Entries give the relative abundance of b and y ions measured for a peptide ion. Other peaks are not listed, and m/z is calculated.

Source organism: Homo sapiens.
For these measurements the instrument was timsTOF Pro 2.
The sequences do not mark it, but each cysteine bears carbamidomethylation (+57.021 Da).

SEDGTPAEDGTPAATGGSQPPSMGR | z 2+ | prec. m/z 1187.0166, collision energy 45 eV
363.181	821	y3
547.266	718	y5
644.318	778	y6
658.268	794	b7
772.377	999	y7
859.409	616	y8
902.337	443	b9
916.431	330	y9
973.452	913	y10
1299.534	346	b14

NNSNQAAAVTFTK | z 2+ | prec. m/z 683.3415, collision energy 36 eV
229.093	999	b2
316.125	874	b3
430.168	671	b4
496.277	962	y4
629.264	416	b6
666.382	437	y6
737.419	770	y7
808.456	624	y8
936.515	890	y9
1050.558	806	y10

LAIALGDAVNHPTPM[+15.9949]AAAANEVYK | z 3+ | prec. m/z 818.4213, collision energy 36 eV
298.213	625	b3
310.176	378	y2
369.250	463	b4
482.334	244	b5
539.355	405	b6
590.787	858	y11^2
654.382	563	b7
725.419	405	b8
759.393	467	b15^2
794.404	412	y7
824.488	367	b9
864.922	384	y16^2
865.441	199	y8
900.441	532	y17^2
957.954	999	y18^2
958.488	343	b20^2
986.465	975	y19^2
1043.007	347	y20^2
1078.526	398	y21^2
1273.690	264	b13

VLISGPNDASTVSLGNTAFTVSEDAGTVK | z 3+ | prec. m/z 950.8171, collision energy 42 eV
213.160	518	b2
326.244	514	b3
347.229	351	y3
404.250	436	y4
590.314	436	y6
612.809	478	y12^2
663.333	446	y13^2
681.393	185	b7
719.357	364	y7
720.354	465	y14^2
796.420	390	b8
805.407	999	y16^2
806.389	677	y8
848.923	387	y17^2
867.457	410	b9
905.457	413	y9
954.489	325	b10
992.497	342	y20^2
1006.505	199	y10
1055.537	267	b11
1153.573	277	y11
1154.605	462	b12
1224.611	417	y12
1325.658	250	y13
1354.721	267	b14
1439.701	296	y14
1609.807	335	y16

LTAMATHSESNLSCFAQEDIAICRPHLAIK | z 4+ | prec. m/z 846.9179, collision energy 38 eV
589.845	634	y10^2
628.801	999	b12^2
672.317	495	b13^2
832.451	634	y14^2
867.970	110	y15^2
941.504	317	y16^2
1021.519	552	y17^2
1065.035	480	y18^2

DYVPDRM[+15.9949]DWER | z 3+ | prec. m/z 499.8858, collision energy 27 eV
279.098	264	b2
378.166	289	b3
490.241	254	y3
560.746	999	y8^2
610.280	354	y9^2
691.812	326	y10^2

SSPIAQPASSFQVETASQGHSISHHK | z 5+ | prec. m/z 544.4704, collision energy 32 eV
284.172	577	y2
385.208	422	b4
421.231	401	y3
456.245	465	b5
508.263	470	y4
559.279	345	y10^2
584.304	430	b6
594.797	489	y11^2
621.347	222	y5
645.321	999	y12^2
681.357	67	b7
708.379	451	y6
709.842	411	y13^2
752.394	312	b8
759.376	579	y14^2
839.426	224	b9
845.438	278	y7
902.459	371	y8
1030.518	232	y9
1073.526	246	b11

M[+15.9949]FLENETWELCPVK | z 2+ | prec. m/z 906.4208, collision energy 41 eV
408.195	999	b3
616.349	880	y5
931.471	719	y7
1032.518	457	y8
1517.730	144	y12

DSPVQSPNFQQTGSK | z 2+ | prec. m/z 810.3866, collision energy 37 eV
300.119	798	b3
392.214	505	y4
399.187	711	b4
520.273	359	y5
527.246	541	b5
614.278	545	b6
648.331	288	y6
795.400	529	y7
825.374	182	b8
909.442	600	y8
972.442	458	b9
1006.495	999	y9
1093.527	454	y10
1100.501	225	b10
1221.586	261	y11
1228.559	241	b11
1320.654	174	y12

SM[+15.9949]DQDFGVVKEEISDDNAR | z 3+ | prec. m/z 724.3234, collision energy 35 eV
235.075	309	b2
350.102	422	b3
360.199	400	y3
395.688	475	y7^2
475.226	386	y4
478.160	221	b4
588.778	571	y10^2
590.253	309	y5
593.187	579	b5
626.779	585	b11^2
638.312	834	y11^2
677.285	911	y6
687.847	276	y12^2
691.301	726	b12^2
716.357	701	y13^2
740.256	146	b6
747.843	417	b13^2
789.892	828	y14^2
790.369	662	y7
791.359	384	b14^2
797.277	673	b7
847.405	287	y15^2
896.345	221	b8
911.434	477	y16^2
919.412	541	y8
968.948	999	y17^2
995.414	400	b9
998.926	317	b18^2
1042.465	190	y18^2
1048.454	461	y9
1176.549	243	y10
1275.618	315	y11
1381.594	152	b12
1431.707	210	y13
1578.776	179	y14

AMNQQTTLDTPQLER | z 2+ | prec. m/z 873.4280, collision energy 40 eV
203.085	817	b2
304.162	331	y2
317.128	257	b3
417.246	557	y3
445.186	878	b4
573.245	503	b5
642.357	550	y5
674.293	688	b6
743.405	537	y6
775.340	290	b7
858.432	999	y7
888.424	300	b8
971.516	483	y8
1003.451	257	b9
1072.563	236	y9
1173.611	280	y10
1301.670	314	y11
1429.728	267	y12

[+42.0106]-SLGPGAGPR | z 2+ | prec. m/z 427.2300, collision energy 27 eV
272.172	250	y2
397.208	587	b4
457.252	480	y5
525.267	527	b6
554.305	361	y6
611.326	999	y7
679.341	496	b8
724.410	297	y8

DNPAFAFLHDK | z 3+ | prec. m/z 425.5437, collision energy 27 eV
399.199	999	y3
512.283	90	y4
523.277	425	y9^2
659.351	433	y5
730.388	885	y6
877.457	417	y7
948.494	488	y8

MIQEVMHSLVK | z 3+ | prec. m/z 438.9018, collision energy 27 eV
292.182	769	y5^2
446.297	693	y4
535.262	330	b9^2
583.356	749	y5
592.329	926	y10^2
714.397	999	y6
732.342	165	b6
813.465	616	y7
942.508	503	y8